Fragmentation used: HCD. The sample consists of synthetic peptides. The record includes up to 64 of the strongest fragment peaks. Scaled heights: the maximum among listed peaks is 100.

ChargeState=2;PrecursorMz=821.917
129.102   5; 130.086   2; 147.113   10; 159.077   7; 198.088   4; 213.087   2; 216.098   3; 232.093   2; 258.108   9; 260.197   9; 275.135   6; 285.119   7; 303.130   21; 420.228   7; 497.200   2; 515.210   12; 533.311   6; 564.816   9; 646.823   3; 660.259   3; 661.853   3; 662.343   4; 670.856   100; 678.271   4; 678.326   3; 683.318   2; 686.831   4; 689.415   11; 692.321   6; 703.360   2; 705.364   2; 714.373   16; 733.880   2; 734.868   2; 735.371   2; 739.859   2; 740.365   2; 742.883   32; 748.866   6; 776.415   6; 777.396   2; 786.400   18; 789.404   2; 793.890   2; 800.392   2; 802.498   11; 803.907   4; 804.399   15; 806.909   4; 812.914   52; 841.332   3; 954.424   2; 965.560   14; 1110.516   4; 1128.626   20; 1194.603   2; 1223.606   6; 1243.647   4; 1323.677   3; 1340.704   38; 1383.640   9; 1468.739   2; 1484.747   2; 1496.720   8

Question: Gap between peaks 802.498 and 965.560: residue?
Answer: The step is 163.062; tyrosine (Y) has residue mass 163.063 and matches it.

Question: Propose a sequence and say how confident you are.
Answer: ASGSPDYYLRLC[Carbamidomethyl]LK [0.99]

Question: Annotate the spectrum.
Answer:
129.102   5 [y(1)-H2O]; 130.086   2 [y(1)-NH3]; 147.113   10 [y(1)]; 159.077   7 [b(2)]; 198.088   4 [b(3)-H2O]; 213.087   2 [internal PD]; 216.098   3 [b(3)]; 232.093   2 [internal SGS]; 258.108   9 [n/a]; 260.197   9 [y(2)]; 275.135   6 [a(4)]; 285.119   7 [b(4)-H2O]; 303.130   21 [b(4)]; 420.228   7 [y(3)]; 497.200   2 [b(6)-H2O]; 515.210   12 [b(6)]; 533.311   6 [y(4)]; 564.816   9 [y(8)^2]; 646.823   3 [n/a]; 660.259   3 [b(7)-H2O]; 661.853   3 [y(10)-H2O^2]; 662.343   4 [y(10)-NH3^2]; 670.856   100 [y(10)^2]; 678.271   4 [b(7)]; 678.326   3 [n/a]; 683.318   2 [b(12)-H2O^2]; 686.831   4 [n/a]; 689.415   11 [y(5)]; 692.321   6 [b(12)^2]; 703.360   2 [n/a]; 705.364   2 [y(11)-H2O^2]; 714.373   16 [y(11)^2]; 733.880   2 [y(12)-H2O^2]; 734.868   2 [n/a]; 735.371   2 [n/a]; 739.859   2 [b(13)-H2O^2]; 740.365   2 [b(13)-H2O^2 13C]; 742.883   32 [y(12)^2]; 748.866   6 [b(13)^2]; 776.415   6 [n/a]; 777.396   2 [y(13)-H2O^2]; 786.400   18 [y(13)^2]; 789.404   2 [n/a]; 793.890   2 [n/a]; 800.392   2 [n/a]; 802.498   11 [y(6)]; 803.907   4 [n/a]; 804.399   15 [n/a]; 806.909   4 [n/a]; 812.914   52 [prec-H2O^2]; 841.332   3 [b(8)]; 954.424   2 [b(9)]; 965.560   14 [y(7)]; 1110.516   4 [b(10)]; 1128.626   20 [y(8)]; 1194.603   2 [n/a]; 1223.606   6 [b(11)]; 1243.647   4 [y(9)]; 1323.677   3 [y(10)-NH3]; 1340.704   38 [y(10)]; 1383.640   9 [b(12)]; 1468.739   2 [n/a]; 1484.747   2 [y(12)]; 1496.720   8 [b(13)]